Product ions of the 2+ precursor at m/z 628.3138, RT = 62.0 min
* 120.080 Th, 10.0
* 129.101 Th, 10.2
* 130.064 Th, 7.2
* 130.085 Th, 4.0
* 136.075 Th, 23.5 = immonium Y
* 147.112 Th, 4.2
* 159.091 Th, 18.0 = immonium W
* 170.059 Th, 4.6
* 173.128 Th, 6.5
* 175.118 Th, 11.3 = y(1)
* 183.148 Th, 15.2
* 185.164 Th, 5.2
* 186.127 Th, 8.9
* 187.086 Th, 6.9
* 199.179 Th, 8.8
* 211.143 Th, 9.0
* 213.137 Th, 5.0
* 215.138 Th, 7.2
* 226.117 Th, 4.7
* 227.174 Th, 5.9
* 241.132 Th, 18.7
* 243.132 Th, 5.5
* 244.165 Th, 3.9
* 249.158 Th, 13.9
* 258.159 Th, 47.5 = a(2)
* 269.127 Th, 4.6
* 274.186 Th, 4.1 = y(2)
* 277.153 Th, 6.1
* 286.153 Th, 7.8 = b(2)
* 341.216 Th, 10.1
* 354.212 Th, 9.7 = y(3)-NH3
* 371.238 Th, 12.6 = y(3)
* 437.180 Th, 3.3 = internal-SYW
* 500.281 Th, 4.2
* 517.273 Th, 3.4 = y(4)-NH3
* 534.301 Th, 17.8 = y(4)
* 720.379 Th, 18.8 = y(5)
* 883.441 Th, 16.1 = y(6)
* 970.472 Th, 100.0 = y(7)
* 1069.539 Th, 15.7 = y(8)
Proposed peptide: WVSYWYPVR (very strong, 99%)
Chemical formula: C64H82N14O13
Calculated mass: 1254.6186 Da
Precursor error: -4.4 ppm
Share of listed intensity explained: 62%
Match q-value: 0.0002
Measured neutral mass: 1254.613 Da
Order not shown by the fragments: none

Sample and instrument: Digest: trypsin. Fragmentation was carried out by HCD, with Orbitrap Fusion Lumos as the instrument.